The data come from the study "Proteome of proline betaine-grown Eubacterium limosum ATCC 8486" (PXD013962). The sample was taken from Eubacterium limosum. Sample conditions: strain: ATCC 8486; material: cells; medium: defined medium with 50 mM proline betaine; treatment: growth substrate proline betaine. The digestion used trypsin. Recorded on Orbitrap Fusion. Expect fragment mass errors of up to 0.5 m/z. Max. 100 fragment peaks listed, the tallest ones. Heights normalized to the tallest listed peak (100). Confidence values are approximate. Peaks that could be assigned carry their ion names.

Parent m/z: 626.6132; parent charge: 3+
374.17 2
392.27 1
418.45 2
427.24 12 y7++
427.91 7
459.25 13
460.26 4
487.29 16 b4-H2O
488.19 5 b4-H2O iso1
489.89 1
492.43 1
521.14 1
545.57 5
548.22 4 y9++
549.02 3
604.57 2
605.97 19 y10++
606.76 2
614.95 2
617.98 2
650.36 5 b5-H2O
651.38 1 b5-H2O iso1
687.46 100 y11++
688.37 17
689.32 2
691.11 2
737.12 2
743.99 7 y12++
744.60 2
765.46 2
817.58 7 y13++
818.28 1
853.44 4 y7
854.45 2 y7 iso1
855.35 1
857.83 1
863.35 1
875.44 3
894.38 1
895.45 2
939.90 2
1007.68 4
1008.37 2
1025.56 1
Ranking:
#1 EDFIYDEIPMEPHDK | 0.90
Formula: C84H120N18O29S
Calculated monoisotopic mass: 1876.8189 Da
Mass error: -0.6 ppm
Intensity explained: 66%
Bonds covered: 6 of 14
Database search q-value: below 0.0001
Precursor neutral mass: 1876.818 Da
Residues whose order the peaks leave open: E1-D2, E7-I8, P9-K15